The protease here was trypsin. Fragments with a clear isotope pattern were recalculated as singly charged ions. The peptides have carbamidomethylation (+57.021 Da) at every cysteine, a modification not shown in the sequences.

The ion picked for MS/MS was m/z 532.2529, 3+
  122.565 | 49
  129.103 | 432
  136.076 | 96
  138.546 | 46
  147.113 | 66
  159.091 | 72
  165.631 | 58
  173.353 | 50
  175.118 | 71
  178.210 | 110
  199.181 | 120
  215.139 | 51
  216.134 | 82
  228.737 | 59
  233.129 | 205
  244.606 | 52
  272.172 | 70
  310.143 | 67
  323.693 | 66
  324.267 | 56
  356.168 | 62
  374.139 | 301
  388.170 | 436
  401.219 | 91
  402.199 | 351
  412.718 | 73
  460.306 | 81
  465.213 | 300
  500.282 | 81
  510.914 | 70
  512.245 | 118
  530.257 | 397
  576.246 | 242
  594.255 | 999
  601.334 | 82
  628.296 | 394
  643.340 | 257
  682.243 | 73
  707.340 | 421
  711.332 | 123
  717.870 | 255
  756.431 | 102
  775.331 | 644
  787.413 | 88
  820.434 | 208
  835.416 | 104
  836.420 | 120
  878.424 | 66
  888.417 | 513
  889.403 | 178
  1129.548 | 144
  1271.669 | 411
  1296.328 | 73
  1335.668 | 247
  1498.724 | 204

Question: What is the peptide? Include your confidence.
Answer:
  SKADPEM(+15.99)LLEGNM(+15.99)K (very strong)

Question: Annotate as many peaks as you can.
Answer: 129.103 y1-H2O, 147.113 y1, 216.134 b2, 374.139 int. PEM(+15.99), 388.170 b7²⁺, 402.199 b4, 465.213 y4, 530.257 y5-CH4SO, 576.246 y5-H2O, 594.255 y5, 628.296 b6, 643.340 y6-CH4SO, 707.340 y6, 711.332 b7-CH4SO, 756.431 y7-CH4SO, 775.331 b7, 820.434 y7, 888.417 b8

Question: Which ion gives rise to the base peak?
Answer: Assignment for m/z 594.255: y5, i.e. the last 5 residues (EGNMK), charge 1+.

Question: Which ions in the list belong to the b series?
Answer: b2, b4, b6, b7 and b8.

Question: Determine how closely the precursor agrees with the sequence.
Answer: A theoretical m/z of 532.2532 puts the error at -0.6 ppm.

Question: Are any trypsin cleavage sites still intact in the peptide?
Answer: The enzyme failed to cut after K2, giving a count of 1.